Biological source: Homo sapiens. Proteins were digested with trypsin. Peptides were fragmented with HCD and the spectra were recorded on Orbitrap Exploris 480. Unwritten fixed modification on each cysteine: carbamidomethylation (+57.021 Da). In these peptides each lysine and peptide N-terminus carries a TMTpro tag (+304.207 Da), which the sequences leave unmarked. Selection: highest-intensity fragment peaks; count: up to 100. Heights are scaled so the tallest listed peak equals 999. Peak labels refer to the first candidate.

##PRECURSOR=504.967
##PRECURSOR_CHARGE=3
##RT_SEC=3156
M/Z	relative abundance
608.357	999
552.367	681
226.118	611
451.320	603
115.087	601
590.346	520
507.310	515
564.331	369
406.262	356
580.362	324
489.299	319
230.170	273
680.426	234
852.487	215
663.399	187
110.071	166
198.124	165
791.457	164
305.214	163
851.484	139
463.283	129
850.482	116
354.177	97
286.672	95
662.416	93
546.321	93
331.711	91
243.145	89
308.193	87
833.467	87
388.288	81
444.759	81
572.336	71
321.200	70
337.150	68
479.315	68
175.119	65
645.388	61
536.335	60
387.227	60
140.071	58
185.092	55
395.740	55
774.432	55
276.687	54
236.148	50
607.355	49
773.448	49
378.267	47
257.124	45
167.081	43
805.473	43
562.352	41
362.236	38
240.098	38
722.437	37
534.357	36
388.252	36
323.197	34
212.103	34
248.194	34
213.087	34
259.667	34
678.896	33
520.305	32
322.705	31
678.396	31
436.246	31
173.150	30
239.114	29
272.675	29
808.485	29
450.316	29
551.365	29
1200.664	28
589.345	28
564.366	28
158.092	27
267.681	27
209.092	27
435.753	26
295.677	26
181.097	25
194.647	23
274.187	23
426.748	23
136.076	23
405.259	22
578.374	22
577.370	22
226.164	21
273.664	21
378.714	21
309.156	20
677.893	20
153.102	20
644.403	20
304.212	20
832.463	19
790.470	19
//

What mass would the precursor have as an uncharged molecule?
Mass (neutral) 1511.879 Da, computed as (m/z − 1.00728) × 3.

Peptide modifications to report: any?
None.

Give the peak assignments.
y1 451.320 | y1^2 226.164 | y2 552.367 | y2^2 276.687 | y3 680.426 | y4 808.485 | b1 406.262 | b2 507.310 | b3 608.357 | b5 833.467 | y2-18 534.357 | y2-18^2 267.681 | y3-18 662.416 | y3-17 663.399 | y3-18^2 331.711 | y4-18 790.470 | y4-17 791.457 | y4-18^2 395.740 | y5-17^2 444.759 | b2-18 489.299 | b3-18 590.346 | a1 378.267 | a2 479.315 | a3 580.362 | a5 805.473 | PQ-28 internal 198.124 | PQ internal 226.118 | QQ internal 257.124 | PQQ internal 354.177 | intact tag 305.214

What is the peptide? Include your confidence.
* TTTPQQTK [0.99]

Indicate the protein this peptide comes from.
Methionine--tRNA ligase, cytoplasmic (MARS1, P56192), residues 357 to 364.

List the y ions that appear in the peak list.
y1, y2, y3 and y4.

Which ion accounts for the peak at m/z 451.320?
The identity of the m/z 451.320 peak is y1: the last residue (K), charge 1+.